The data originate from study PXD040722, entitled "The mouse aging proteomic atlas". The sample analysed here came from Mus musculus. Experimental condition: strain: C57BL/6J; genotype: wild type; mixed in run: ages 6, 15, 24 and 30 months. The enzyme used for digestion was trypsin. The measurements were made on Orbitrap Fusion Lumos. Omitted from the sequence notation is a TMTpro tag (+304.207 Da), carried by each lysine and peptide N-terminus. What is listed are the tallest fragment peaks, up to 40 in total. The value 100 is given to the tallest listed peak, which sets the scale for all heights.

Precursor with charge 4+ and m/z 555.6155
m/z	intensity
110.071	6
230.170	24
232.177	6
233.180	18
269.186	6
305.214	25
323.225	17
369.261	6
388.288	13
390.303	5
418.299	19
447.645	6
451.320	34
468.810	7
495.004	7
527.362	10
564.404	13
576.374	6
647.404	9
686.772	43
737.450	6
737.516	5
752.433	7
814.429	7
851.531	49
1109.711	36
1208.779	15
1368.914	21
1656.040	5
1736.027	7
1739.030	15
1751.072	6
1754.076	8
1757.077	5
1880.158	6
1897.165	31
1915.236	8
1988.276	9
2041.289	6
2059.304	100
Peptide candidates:
1) KAQKPW(+3.99)LK (very likely)
Modified residues: oxidation to kynurenine on W6
Calculated monoisotopic mass: 2218.4308 Da
Share of listed intensity explained: 27%
Cleavages seen: 5 of 7
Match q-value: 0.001
Protein: Protein kinase C and casein kinase II substrate protein 3 (Pacsin3, Q99JB8)
Taxon: Mus musculus
Precursor neutral mass: 2218.433 Da
Peak identities:
m/z 305.214: intact tag
m/z 369.261: b1²⁺
m/z 451.320: y1
m/z 468.810: b3²⁺
m/z 564.404: y2
m/z 737.450: y3-NH3
m/z 737.516: b1
m/z 851.531: y4
m/z 1368.914: b4
m/z 1656.040: b6